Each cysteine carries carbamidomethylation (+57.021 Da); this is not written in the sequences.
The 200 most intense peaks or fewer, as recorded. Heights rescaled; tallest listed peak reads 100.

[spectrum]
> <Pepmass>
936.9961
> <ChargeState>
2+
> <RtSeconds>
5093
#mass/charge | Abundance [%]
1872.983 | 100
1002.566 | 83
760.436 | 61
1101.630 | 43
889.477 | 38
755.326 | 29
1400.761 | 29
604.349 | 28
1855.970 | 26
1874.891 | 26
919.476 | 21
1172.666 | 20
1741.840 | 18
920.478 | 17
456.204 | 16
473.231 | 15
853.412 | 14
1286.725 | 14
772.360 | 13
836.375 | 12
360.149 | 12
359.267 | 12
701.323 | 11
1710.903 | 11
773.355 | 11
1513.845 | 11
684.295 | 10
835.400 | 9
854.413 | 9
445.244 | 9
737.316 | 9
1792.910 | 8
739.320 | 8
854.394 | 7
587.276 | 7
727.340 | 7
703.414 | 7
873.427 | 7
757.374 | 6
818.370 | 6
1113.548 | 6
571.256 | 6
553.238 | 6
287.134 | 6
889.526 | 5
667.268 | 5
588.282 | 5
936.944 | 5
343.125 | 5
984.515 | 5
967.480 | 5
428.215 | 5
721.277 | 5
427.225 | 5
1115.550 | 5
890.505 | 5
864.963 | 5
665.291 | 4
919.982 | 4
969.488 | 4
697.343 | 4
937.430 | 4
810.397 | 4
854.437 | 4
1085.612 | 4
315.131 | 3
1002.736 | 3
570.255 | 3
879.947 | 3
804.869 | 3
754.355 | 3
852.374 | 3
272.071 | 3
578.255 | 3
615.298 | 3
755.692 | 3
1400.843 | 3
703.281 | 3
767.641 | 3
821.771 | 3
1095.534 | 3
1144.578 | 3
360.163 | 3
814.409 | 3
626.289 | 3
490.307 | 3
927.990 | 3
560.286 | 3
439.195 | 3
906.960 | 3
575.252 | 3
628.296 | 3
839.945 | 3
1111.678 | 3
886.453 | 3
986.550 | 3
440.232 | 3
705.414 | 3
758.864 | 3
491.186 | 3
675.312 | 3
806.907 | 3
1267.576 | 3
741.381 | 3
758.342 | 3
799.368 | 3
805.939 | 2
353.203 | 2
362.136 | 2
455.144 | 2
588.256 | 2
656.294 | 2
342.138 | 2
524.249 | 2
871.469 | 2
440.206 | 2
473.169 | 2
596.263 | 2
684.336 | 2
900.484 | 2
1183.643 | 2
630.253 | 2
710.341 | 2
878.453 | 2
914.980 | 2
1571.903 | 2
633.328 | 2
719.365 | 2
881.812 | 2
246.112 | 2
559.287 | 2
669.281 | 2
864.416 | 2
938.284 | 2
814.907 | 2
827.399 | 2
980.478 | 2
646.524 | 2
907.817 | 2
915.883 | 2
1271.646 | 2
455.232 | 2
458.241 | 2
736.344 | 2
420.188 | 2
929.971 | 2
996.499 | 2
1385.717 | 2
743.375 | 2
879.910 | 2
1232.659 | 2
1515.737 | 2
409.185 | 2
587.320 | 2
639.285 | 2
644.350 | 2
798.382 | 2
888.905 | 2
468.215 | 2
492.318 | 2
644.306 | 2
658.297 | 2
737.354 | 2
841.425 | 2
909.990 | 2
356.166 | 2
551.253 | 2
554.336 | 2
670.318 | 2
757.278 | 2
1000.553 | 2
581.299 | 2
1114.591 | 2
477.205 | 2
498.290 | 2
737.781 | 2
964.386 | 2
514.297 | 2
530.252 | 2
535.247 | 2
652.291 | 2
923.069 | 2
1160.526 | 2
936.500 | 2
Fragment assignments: 359.267: y3, 490.307: y4, 604.349: y5, 703.414: y6, 760.436: y7, 889.477: y8, 1002.566: y9, 1101.630: y10, 1172.666: y11, 1286.725: y12, 1400.761: y13, 1513.845: y14, 864.963: y16^2+, 246.112: b3, 360.149: b4, 473.231: b5, 587.276: b6, 701.323: b7, 772.360: b8, 984.515: b10, 1113.548: b11, 587.320: y5-17, 871.469: y8-18, 805.939: y15-17^2+, 1710.903: y16-18, 342.138: b4-18, 343.125: b4-17, 455.232: b5-18, 456.204: b5-17, 570.255: b6-17, 684.295: b7-17, 754.355: b8-18, 755.326: b8-17, 853.412: b9-18, 854.394: b9-17, 967.480: b10-17, 1095.534: b11-18, 559.287: a6, 927.990: p-18^2+, 1872.983: p, 458.241: internal-VNML, 588.282: b6 M+1, 854.413: b9-18 M+1
Potential peptides:
- GSTNINNAVLEGVNMLVK, 99%
Chemical formula: C79H137N23O27S; Share of listed intensity explained: 55%; Backbone bonds with an ion: 14 of 17; Source protein: Inter-alpha-trypsin inhibitor heavy chain H3 (LOC116035245, A0A8C9YZJ4); Residues: 371-388

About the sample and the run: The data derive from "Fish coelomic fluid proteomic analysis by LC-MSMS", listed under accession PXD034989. Digested with trypsin. The spectra were recorded on timsTOF Pro.